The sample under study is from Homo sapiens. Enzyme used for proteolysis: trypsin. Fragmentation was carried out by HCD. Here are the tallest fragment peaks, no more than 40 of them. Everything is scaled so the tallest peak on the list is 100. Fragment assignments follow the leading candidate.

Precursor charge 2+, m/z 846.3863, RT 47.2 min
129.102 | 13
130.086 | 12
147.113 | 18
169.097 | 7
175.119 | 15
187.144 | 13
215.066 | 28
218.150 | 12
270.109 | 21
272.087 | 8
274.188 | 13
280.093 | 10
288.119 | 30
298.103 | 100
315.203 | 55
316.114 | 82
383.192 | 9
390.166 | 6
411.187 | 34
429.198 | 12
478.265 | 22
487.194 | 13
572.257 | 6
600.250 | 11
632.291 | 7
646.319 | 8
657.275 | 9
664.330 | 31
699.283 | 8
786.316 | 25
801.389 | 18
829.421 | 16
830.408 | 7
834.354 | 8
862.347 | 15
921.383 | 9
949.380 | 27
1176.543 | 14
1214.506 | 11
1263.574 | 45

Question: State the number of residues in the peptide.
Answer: Its length is 16 residues.

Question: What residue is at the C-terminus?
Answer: Lysine, K.

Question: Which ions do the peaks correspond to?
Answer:
mz,ion
129.102,y1-H2O
130.086,y1-NH3
147.113,y1
218.150,y2
315.203,y3
390.166,internal-EYP
411.187,b4-H2O
429.198,b4
478.265,y4
487.194,internal-HGEY
632.291,y12++
646.319,y6-H2O
664.330,y6
801.389,y7
1176.543,y11
1214.506,b12
1263.574,y12

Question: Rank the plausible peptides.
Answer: (ac)-GETVSGGNFHGEYPAK (confidence 0.99)

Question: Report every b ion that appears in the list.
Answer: b4 and b12.

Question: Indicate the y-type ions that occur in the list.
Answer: y1, y2, y3, y4, y6, y7, y11 and y12.

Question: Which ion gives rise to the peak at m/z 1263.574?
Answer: The peak at m/z 1263.574 belongs to y12, i.e. the last 12 residues (SGGNFHGEYPAK), charge 1+.